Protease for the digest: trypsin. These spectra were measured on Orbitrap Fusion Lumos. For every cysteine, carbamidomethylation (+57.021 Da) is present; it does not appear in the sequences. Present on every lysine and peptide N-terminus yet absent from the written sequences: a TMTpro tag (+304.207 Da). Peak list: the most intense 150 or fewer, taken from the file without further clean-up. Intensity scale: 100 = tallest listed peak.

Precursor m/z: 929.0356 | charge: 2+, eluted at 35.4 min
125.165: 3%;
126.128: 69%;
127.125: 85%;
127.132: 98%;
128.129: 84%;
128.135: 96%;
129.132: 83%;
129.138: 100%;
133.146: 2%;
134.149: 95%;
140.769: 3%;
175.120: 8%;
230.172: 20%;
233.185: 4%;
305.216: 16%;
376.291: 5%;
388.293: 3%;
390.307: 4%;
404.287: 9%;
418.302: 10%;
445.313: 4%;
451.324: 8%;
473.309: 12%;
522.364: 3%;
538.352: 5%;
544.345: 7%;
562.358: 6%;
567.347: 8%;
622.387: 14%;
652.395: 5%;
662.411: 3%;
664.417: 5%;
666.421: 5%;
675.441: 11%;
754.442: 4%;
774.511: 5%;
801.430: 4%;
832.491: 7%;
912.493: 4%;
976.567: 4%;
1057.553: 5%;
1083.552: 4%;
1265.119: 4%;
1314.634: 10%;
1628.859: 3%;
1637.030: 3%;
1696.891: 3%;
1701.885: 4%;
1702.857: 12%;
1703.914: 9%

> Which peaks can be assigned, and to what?
y1 at 451.32 | y2 at 538.35 | y3 at 652.40 | y7 at 1083.55 | b1 at 418.30 | b3 at 562.36 | b4 at 675.44 | b5 at 774.51 | b7 at 976.57 | b3-H2O at 544.35 | a1 at 390.31 | tag ion at 305.22 | reporter at 126.13 | reporter at 127.13 | reporter at 127.13 | reporter at 128.13 | reporter at 128.14 | reporter at 129.13 | reporter at 129.14 | reporter at 133.15 | reporter at 134.15

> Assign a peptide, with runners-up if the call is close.
LSGIVSDQTNSK - 99%

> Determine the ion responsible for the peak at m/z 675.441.
m/z 675.441: b4, the first 4 residues (LSGI), charge 1+.

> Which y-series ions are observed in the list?
y1, y2, y3 and y7.

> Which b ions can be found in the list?
b1, b3, b4, b5 and b7.

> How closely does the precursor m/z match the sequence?
The m/z should be 929.0323 in theory, so the error is +3.6 ppm.